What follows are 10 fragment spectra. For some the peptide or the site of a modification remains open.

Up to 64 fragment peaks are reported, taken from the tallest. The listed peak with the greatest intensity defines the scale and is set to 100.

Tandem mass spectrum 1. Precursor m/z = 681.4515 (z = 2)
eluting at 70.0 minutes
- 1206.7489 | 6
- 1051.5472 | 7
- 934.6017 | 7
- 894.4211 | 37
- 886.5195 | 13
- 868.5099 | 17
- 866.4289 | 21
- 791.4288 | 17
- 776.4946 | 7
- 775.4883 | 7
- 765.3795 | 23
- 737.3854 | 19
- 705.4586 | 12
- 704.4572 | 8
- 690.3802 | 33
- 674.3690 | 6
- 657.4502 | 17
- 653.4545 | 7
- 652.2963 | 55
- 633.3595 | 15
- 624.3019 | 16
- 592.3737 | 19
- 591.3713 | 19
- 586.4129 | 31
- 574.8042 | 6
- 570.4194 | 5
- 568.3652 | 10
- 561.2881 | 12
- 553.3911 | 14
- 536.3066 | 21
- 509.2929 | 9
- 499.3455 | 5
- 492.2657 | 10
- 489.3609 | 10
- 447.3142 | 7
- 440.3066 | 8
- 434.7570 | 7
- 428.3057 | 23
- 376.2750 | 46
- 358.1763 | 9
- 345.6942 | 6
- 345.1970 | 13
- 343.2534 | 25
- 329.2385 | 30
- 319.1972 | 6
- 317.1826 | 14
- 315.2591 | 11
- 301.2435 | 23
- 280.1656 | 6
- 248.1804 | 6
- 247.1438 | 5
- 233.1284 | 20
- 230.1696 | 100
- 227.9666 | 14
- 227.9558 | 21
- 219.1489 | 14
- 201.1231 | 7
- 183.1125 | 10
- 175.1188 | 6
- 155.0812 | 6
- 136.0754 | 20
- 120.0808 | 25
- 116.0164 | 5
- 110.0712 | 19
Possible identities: {"(tmt)-VVYIAPLK(tmt) picked at isotope +1": "99%"}
Formula: C61[13C]8H115N11[15N]2O14
Order taken from the database: none
Fragment ions: immonium Y 136.0754 | tag ion 230.1696 | a1 301.2435 | b1 329.2385 | y1 376.2750 | b2 428.3057 | y2 489.3609 | y3 586.4129 | b3 591.3713 | b3 isotope 592.3737 | y4 657.4502 | b4 704.4572 | b4 isotope 705.4586 | b5 775.4883 | b5 isotope 776.4946

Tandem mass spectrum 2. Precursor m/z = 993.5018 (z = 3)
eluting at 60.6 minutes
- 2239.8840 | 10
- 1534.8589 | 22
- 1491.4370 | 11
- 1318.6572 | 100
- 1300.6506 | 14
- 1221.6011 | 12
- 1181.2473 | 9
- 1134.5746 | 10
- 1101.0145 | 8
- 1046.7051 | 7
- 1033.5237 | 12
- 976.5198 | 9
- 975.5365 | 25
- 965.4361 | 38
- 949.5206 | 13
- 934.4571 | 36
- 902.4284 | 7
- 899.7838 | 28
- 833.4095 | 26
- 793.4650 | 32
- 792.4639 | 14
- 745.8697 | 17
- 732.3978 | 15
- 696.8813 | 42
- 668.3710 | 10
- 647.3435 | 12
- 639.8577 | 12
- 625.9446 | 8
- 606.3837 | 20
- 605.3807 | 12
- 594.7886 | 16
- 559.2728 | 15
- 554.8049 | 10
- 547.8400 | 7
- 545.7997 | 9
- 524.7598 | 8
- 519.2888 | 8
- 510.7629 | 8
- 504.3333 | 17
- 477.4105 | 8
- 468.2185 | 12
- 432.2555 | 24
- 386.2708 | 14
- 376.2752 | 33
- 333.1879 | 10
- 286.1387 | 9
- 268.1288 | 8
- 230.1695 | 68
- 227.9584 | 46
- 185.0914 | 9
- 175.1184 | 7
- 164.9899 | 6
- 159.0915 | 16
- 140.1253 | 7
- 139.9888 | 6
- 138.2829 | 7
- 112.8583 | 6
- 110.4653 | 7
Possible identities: {"(tmt)-RPS(ph)NGNISALGGGAVPSTVTSAQDVASR": "90%"}
Formula: C117[13C]4H206N38[15N]O46P
Order taken from the database: P2-N6, S8-G13, A14-V15, S21-D24, A26-S27
Fragment ions: y1 175.1184 | internal PS 185.0914 | tag ion 230.1695 | internal PST-H2O 268.1288 | internal PST 286.1387 | y3 333.1879 | b1 386.2708 | y4 432.2555 | b6^2 468.2185 | b8-H3PO4^2 519.2888 | b7^2 524.7598 | b9-H3PO4^2 554.8049 | b8-H2O^2 559.2728 | b9-H2O^2 594.7886 | b11-H3PO4^2 639.8577 | b12-H3PO4^2 668.3710 | b13-H3PO4^2 696.8813 | b14-H3PO4^2 732.3978 | b13^2 745.8697 | y8 833.4095 | y9 934.4571 | y10 1033.5237 | y11 1134.5746 | y12 1221.6011 | y13-H2O 1300.6506 | y13 1318.6572

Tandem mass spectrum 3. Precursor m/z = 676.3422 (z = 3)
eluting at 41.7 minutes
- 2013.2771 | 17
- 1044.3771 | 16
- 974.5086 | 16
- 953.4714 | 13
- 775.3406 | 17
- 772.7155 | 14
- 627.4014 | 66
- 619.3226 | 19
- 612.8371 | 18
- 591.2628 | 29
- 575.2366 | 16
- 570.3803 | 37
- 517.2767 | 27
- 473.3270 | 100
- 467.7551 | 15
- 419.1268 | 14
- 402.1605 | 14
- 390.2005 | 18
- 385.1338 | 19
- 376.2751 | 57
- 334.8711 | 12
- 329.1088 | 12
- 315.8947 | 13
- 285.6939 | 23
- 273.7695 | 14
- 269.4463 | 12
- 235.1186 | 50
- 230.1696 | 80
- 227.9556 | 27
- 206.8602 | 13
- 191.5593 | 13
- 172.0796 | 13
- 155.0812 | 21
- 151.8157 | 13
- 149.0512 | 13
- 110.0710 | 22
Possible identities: {"PHNNQPSPGDDQLGPPK(tmt)": "90%"}
Formula: C84[13C]4H136N25[15N]O29
Order taken from the database: P1-H2, N3-Q5, P6-S7, P8-L13
Fragment ions: immonium H 110.0710 | internal PG 155.0812 | tag ion 230.1696 | b2 235.1186 | y3^2 285.6939 | y1 376.2751 | internal PGDD 385.1338 | y2 473.3270 | y3 570.3803 | b5 591.2628 | y4 627.4014 | b7 775.3406

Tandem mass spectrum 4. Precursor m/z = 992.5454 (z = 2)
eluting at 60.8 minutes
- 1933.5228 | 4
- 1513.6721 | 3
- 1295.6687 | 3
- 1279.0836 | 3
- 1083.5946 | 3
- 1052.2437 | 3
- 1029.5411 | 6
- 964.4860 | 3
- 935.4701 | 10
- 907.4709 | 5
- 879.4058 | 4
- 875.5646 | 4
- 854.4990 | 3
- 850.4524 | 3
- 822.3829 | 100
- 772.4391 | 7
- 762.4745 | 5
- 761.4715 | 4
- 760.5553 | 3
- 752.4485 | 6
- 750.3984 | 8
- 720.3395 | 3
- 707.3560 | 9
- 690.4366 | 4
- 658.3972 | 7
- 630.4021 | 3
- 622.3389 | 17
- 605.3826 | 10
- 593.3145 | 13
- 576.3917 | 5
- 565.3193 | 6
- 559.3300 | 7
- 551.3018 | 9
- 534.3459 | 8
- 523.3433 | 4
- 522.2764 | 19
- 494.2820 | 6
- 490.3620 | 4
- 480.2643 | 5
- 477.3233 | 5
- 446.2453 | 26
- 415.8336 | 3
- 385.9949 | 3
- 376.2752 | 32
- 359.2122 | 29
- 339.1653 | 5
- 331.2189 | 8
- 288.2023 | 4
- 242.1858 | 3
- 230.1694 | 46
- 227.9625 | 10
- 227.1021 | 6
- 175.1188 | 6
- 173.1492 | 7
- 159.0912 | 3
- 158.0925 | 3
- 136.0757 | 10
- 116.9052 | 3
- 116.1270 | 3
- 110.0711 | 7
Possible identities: {"(tmt)-TDLVNQETTFAGTK(tmt) picked at isotope +1": "99%"}
Formula: C81[13C]8H145N19[15N]2O29
Order taken from the database: none
Fragment ions: tag ion 230.1694 | b1 331.2189 | y1 376.2752 | b2 446.2453 | y2 477.3233 | y3 534.3459 | b3 559.3300 | y4 605.3826 | a4 630.4021 | b4 658.3972 | y5 752.4485 | b5 772.4391 | b7 1029.5411 | y8 1083.5946

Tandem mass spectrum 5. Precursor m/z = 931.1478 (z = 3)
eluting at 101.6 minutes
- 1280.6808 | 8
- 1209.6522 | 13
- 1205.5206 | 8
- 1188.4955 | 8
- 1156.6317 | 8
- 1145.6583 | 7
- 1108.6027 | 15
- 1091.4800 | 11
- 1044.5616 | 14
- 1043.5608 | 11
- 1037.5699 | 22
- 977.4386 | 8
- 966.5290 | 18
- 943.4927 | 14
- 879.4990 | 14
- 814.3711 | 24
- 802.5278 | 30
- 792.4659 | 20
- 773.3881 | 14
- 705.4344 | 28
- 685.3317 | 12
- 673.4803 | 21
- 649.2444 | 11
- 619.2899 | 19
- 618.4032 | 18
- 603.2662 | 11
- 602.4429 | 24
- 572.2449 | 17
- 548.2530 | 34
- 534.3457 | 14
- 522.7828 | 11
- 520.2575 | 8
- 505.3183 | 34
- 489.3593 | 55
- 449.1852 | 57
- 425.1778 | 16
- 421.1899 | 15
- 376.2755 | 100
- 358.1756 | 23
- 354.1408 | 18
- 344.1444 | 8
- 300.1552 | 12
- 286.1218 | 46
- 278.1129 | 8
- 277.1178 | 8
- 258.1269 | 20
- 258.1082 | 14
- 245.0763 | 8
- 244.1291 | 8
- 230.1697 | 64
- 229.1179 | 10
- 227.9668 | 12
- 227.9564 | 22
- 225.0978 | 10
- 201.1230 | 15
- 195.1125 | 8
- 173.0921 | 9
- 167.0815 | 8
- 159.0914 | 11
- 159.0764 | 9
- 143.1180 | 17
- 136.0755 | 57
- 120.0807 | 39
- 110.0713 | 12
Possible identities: {"SHEAFLEYNNLGASLDEVEAILK(tmt)": "99%"}
Formula: C122[13C]4H196N29[15N]O41
Order taken from the database: S1-H2, L11-L15, D16-V18
Fragment ions: immonium H 110.0713 | immonium F 120.0807 | immonium Y 136.0755 | b2 225.0978 | tag ion 230.1697 | internal VEA 300.1552 | internal DEV 344.1444 | b3 354.1408 | y1 376.2755 | b4 425.1778 | y2 489.3593 | b5 572.2449 | y3 602.4429 | b10^2 603.2662 | y4 673.4803 | b6 685.3317 | y5 802.5278 | b7 814.3711 | b8 977.4386 | b9 1091.4800 | y8 1145.6583 | b10-NH3 1188.4955 | b10 1205.5206

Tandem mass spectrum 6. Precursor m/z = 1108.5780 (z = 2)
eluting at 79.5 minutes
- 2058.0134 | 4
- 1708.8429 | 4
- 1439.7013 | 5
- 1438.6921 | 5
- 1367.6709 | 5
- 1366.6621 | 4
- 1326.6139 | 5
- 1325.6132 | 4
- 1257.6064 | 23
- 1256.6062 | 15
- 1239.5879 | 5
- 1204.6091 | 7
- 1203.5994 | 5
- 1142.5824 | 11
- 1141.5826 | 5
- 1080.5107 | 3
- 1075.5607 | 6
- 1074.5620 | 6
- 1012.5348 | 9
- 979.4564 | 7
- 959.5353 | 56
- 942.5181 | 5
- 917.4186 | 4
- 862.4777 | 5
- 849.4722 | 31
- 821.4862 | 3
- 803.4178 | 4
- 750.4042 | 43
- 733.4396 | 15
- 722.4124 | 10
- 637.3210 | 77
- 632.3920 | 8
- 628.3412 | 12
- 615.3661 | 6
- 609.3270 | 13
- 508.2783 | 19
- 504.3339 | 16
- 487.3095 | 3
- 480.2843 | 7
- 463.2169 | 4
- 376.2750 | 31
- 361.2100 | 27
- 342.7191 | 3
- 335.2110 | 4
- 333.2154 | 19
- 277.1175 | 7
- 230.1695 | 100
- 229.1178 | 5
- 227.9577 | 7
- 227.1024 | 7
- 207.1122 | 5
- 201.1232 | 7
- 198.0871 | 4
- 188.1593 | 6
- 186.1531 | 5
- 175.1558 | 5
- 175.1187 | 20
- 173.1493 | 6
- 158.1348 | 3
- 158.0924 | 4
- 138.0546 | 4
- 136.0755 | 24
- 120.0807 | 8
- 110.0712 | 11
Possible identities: {"(tmt)-MFEIVYEDPETQQK(tmt) picked at isotope +1": "99%"}
Formula: C94[13C]8H157N19[15N]2O31S
Order taken from the database: none
Fragment ions: immonium F 120.0807 | immonium Y 136.0755 | internal PE 227.1024 | tag ion 230.1695 | internal FE 277.1175 | a1 333.2154 | b1 361.2100 | y1 376.2750 | a2 480.2843 | y2-NH3 487.3095 | y2 504.3339 | b2 508.2783 | a3 609.3270 | y3-NH3 615.3661 | y3 632.3920 | b3 637.3210 | a4 722.4124 | y4 733.4396 | b4 750.4042 | b5 849.4722 | y5 862.4777 | y6 959.5353 | b6 1012.5348 | y7 1074.5620 | y7 isotope 1075.5607 | b7 1141.5826 | b7 isotope 1142.5824 | y8 1203.5994 | y8 isotope 1204.6091 | b8 1256.6062 | b8 isotope 1257.6064 | y9 1366.6621 | y9 isotope 1367.6709

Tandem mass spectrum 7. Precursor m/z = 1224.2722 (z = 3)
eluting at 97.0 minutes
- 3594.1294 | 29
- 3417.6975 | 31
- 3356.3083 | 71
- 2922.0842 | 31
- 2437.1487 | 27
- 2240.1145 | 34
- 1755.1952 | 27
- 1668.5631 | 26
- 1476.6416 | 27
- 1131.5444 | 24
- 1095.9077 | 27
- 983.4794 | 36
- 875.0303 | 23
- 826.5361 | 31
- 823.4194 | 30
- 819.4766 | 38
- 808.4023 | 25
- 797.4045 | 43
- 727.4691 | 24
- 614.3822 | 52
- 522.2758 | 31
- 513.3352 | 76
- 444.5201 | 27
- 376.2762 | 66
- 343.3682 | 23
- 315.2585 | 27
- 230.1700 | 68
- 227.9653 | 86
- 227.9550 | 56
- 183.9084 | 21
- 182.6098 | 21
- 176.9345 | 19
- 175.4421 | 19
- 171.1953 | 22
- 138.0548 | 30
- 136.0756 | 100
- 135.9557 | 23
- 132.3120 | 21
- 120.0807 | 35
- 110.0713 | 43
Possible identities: {"(tmt)-YEQFWFDDDLGSNNSGYYTLQAVLTHK(tmt) picked at isotope +1": "85%"}
Formula: C163[13C]8H243N37[15N]2O51
Order taken from the database: Y1-E2, Q3-F4, F6-A22
Fragment ions: immonium H 110.0713 | immonium F 120.0807 | immonium Y 136.0756 | tag ion 230.1700 | y1 376.2762 | y2 513.3352 | b2 522.2758 | y3 614.3822 | y4 727.4691 | b4 797.4045 | y5 826.5361 | b5 983.4794

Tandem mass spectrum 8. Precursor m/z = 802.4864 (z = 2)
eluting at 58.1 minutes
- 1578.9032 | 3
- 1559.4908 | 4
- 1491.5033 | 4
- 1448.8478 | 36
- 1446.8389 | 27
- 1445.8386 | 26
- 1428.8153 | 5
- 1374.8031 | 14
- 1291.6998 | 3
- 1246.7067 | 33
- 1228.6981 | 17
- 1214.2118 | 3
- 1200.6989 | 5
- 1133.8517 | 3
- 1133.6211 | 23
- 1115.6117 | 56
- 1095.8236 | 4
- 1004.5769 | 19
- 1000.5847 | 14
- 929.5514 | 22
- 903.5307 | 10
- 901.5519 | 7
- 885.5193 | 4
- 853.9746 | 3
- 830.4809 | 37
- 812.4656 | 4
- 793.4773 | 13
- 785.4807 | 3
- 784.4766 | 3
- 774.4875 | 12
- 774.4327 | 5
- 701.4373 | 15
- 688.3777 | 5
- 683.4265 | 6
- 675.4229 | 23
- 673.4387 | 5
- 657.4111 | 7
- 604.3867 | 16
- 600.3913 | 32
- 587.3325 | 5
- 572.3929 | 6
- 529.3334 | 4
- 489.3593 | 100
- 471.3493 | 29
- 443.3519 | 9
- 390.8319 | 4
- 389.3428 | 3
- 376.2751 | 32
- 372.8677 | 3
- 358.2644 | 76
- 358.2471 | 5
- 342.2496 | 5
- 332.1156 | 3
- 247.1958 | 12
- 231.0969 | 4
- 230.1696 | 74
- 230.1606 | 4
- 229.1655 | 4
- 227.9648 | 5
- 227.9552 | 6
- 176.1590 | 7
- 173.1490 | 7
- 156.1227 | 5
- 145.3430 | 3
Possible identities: {"K(tmt)IETEVADLK(tmt)": "95%"}
Formula: C66[13C]8H128N14[15N]2O22
Order taken from the database: none
Fragment ions: tag ion 230.1696 | internal ET 231.0969 | y1-H2O 358.2644 | y1 376.2751 | a2 443.3519 | b2 471.3493 | y2 489.3593 | a3 572.3929 | b3 600.3913 | y3 604.3867 | y4-H2O 657.4111 | a4 673.4387 | y4 675.4229 | b4-H2O 683.4265 | b4 701.4373 | y5 774.4875 | parent-H2O^2 793.4773 | b5-H2O 812.4656 | b5 830.4809 | y6-H2O 885.5193 | a6 901.5519 | y6 903.5307 | b6 929.5514 | b7 1000.5847 | y7 1004.5769 | b8 1115.6117 | y8 1133.6211 | a9 1200.6989 | b9 1228.6981 | y9 1246.7067

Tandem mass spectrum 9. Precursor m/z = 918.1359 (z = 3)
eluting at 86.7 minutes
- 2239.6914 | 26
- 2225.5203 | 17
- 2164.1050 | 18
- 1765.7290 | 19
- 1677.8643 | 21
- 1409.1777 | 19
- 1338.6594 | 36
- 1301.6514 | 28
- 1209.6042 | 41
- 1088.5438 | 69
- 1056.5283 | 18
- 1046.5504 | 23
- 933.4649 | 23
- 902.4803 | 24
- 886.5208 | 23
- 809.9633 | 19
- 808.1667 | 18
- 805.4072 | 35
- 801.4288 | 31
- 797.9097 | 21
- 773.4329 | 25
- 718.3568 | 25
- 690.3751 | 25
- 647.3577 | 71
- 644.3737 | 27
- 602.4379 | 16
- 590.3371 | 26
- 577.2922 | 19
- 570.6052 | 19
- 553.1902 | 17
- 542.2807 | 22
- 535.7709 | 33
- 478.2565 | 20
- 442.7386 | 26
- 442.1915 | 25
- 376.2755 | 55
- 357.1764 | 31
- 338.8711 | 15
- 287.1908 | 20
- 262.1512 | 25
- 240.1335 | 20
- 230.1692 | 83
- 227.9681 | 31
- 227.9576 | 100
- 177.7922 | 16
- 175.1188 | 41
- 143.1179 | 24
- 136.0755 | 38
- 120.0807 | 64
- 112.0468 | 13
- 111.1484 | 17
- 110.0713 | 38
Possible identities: {"(tmt)-ATSTGPGTADVNIEYIQDLS(fo)SLSR": "45%", "(tmt)-ATSTGPGTADVNIEYIQDLSS(fo)LSR": "40%"}
The doubt is over which residue is modified.
Fragment ions, assuming the first: immonium Y 136.0755 | y1 175.1188 | tag ion 230.1692 | y2 262.1512 | internal NIE 357.1764 | internal PGTAD 442.1915 | y5 577.2922 | b4 590.3371 | b5 647.3577 | y6 690.3751 | a7 773.4329 | b7 801.4288 | y7 805.4072 | b8 902.4803 | y8 933.4649 | y9 1046.5504 | b10 1088.5438 | y10 1209.6042 | b12 1301.6514 | y11 1338.6594

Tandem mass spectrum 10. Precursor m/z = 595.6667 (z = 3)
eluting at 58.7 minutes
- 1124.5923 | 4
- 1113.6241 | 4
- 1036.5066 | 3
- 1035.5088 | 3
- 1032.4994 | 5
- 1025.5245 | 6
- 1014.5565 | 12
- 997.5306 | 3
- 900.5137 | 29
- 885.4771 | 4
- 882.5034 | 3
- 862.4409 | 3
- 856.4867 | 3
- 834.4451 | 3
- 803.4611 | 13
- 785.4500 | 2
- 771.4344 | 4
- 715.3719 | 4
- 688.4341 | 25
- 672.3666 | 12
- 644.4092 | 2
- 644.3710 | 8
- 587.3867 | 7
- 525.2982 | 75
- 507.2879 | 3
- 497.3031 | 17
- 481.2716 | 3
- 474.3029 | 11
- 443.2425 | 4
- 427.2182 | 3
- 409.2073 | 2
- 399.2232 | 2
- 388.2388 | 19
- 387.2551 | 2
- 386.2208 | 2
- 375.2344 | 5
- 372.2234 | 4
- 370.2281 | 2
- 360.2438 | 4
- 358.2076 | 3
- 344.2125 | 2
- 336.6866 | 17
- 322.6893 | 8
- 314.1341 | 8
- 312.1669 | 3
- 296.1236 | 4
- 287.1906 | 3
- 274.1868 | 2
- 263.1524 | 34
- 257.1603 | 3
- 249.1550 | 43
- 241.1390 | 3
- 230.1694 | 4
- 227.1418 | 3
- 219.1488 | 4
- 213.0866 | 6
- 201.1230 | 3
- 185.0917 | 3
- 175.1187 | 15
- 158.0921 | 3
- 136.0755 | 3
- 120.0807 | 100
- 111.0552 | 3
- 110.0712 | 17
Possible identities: {"(tmt)-GTHFVNPDTIVTVR": "99%"}
Formula: C77[13C]4H130N21[15N]O23
Order taken from the database: none
Fragment ions: immonium H 110.0712 | immonium F 120.0807 | y1-NH3 158.0921 | y1 175.1187 | internal PD-CO 185.0917 | internal VT 201.1230 | internal PD 213.0866 | tag ion 230.1694 | y2-NH3 257.1603 | b3^2 263.1524 | y2 274.1868 | b1 287.1906 | internal PDT-H2O 296.1236 | internal PDT 314.1341 | b4^2 336.6866 | y3-NH3 358.2076 | a2 360.2438 | b2-H2O 370.2281 | y3 375.2344 | b5^2 386.2208 | b2 388.2388 | internal PDTI 427.2182 | b6^2 443.2425 | y4 474.3029 | a3 497.3031 | b3-H2O 507.2879 | b3 525.2982 | y5 587.3867 | a4 644.3710 | b4 672.3666 | y6 688.4341 | b5 771.4344 | y7-H2O 785.4500 | y7 803.4611 | y8-H2O 882.5034 | b6 885.4771 | y8 900.5137 | y9-NH3 997.5306 | y9 1014.5565 | y10 1113.6241

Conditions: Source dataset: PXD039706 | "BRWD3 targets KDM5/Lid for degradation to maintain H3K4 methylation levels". The sample analysed here came from Drosophila melanogaster. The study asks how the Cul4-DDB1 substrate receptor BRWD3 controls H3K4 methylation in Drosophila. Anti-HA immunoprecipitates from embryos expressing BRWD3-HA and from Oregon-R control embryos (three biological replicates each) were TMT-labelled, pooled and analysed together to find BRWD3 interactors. Conditions of this sample: material: embryos; time: 18-24 h after egg laying; extract: anti-HA immunoprecipitation; mixed conditions: BRWD3-HA IP and Oregon-R control IP, 3 replicates each. The proteins were cleaved with trypsin. Fragmentation was carried out by HCD, with Orbitrap Fusion as the instrument.